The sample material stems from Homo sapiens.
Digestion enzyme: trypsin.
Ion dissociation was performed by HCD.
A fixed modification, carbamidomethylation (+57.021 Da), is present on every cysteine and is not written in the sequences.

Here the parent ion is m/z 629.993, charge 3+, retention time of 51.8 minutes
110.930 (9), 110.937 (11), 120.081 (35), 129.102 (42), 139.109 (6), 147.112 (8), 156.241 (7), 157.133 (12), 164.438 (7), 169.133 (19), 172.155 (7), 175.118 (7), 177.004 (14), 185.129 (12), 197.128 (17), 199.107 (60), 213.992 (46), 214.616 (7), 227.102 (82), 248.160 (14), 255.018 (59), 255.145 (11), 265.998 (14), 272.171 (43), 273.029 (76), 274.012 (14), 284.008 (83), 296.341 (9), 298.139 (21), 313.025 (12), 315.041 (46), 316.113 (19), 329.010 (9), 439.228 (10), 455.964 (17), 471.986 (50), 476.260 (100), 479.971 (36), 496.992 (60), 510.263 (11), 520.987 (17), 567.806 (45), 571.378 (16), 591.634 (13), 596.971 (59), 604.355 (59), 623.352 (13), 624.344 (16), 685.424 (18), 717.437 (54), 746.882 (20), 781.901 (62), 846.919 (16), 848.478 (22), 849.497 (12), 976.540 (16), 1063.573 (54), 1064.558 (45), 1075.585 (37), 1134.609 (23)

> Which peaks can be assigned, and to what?
175.118 (y_1), 272.171 (y_2), 476.260 (y_4), 604.355 (y_5), 717.437 (y_6), 848.478 (y_7), 976.540 (y_8), 1063.573 (y_9), 1134.609 (y_10), 567.806 (y_10++), 624.344 (y_11++), 781.901 (y_14++), 596.971 (y_16+++), 197.128 (b_2), 255.145 (y_2-NH3), 169.133 (a_2), 298.139 (int. PEA), 316.113 (int. AED), 120.081 (imm. F)

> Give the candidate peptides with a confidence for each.
#1 VPEAEDLASQMLKGFPR [very strong]